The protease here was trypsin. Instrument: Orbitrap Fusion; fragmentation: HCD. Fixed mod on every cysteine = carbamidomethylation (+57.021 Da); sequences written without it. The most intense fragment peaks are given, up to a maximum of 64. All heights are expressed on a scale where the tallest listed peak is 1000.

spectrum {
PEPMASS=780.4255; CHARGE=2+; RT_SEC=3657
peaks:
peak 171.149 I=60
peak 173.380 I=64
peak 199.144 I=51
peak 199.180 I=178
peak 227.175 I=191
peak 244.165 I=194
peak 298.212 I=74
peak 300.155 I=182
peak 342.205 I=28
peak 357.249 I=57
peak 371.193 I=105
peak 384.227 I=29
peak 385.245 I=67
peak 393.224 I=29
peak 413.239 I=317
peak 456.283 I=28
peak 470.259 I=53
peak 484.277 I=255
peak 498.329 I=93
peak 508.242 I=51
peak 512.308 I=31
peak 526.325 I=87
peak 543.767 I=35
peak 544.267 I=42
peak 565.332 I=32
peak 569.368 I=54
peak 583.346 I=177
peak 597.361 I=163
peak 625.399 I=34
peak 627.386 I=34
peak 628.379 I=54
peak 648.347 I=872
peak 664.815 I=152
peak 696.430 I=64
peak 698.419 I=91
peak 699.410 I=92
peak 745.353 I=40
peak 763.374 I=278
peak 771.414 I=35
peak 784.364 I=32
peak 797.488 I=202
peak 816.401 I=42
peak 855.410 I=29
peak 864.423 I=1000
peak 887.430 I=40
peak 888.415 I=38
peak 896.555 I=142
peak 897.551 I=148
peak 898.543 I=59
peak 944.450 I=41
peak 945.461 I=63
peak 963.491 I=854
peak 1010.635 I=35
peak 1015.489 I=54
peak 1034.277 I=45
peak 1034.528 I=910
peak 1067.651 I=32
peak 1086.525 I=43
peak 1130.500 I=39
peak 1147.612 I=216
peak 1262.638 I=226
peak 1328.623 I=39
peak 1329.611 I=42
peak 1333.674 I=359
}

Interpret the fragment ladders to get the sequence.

Precursor neutral mass is 1558.836 Da (m/z 780.4255, charge state 2+).

y ions, from the C-terminus, starting at water plus a proton (19.018):
y(n) 393.224: +374.206 = a gap of unknown composition
y(n) 648.347: +255.123 = a gap of unknown composition
y(n) 763.374: +115.027 = D
y(n) 864.423: +101.049 = T
y(n) 963.491: +99.068 = V
y(n) 1034.528: +71.037 = A
y(n) 1147.612: +113.084 = L/I
y(n) 1262.638: +115.026 = D
y(n) 1333.674: +71.036 = A
Between the last y ion and the whole peptide (MH+): 226.17 = maybe L/I + L/I

With a proton (1.007) as the starting point, the b ladder from the N-terminus reads:
b2 227.175: +226.168 = maybe L/I + L/I
b3 298.212: +71.037 = A
b4 413.239: +115.027 = D
b5 526.325: +113.086 = L/I
b6 597.361: +71.036 = A
b7 696.430: +99.069 = V

From these steps alone: <gap 226.168>ADLAVTD<gap 255.123><gap 374.206>. Leu and Ile weigh the same, so both are written L.

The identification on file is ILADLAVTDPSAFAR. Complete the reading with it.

Gap 226.168 -> IL (226.168)
Gap 255.123 -> PSA (255.122)
Gap 374.206 -> FAR (374.207)
The peptide's calculated mass is 1558.836 Da.

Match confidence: 99%
Peak labels: a(2) = 199.180, b(2) = 227.175, b(3) = 298.212, int(LAD) = 300.155, int(ADLA) = 371.193, a(4) = 385.245, y(3) = 393.224, b(4) = 413.239, a(5) = 498.329, b(5) = 526.325, a(6) = 569.368, b(6) = 597.361, y(6) = 648.347, b(7) = 696.430, y(7) = 763.374, precursor-18^2 = 771.414, y(8) = 864.423, y(9) = 963.491, y(10) = 1034.528, y(11) = 1147.612, y(12) = 1262.638, y(13) = 1333.674